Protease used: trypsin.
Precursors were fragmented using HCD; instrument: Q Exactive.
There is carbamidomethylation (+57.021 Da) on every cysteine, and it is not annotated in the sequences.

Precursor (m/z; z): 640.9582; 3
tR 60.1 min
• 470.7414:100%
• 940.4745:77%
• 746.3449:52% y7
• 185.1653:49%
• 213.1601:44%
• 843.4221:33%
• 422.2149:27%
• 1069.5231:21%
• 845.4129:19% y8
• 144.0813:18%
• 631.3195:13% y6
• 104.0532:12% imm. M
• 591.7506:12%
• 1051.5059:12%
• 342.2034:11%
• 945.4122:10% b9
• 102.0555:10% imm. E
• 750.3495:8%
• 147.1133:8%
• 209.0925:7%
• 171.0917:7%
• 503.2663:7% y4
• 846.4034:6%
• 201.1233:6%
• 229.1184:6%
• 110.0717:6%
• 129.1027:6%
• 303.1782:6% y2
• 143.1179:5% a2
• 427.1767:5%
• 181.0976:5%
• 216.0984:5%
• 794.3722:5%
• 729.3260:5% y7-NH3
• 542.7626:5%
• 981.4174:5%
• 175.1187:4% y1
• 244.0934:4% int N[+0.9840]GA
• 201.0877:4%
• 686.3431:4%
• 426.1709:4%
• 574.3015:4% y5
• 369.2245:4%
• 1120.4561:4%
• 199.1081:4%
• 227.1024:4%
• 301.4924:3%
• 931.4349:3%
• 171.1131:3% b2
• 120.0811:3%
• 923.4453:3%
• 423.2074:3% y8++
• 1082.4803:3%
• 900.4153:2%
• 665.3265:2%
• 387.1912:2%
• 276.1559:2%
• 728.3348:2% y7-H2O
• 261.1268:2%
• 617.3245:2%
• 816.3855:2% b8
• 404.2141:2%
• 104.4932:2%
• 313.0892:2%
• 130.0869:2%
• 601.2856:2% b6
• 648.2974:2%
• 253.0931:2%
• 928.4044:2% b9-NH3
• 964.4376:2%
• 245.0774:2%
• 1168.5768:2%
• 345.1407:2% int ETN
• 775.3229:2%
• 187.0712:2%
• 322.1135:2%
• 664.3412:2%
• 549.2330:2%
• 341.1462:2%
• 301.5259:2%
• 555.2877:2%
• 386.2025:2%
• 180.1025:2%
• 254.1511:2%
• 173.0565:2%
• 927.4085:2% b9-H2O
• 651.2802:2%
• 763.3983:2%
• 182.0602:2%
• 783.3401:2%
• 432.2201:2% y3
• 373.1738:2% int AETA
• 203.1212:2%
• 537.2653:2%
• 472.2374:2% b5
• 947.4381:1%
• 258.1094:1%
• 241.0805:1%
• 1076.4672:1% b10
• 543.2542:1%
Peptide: VAETAETNEMVN[+0.9840]GAAEQR, very strong
Calculated monoisotopic mass: 1919.8531 Da
Share of listed intensity explained: 22%
Cleavages seen: 13 of 17
Precursor neutral mass: 1919.853 Da
Order taken from the database: V1-A2, E3-A5, T7-N8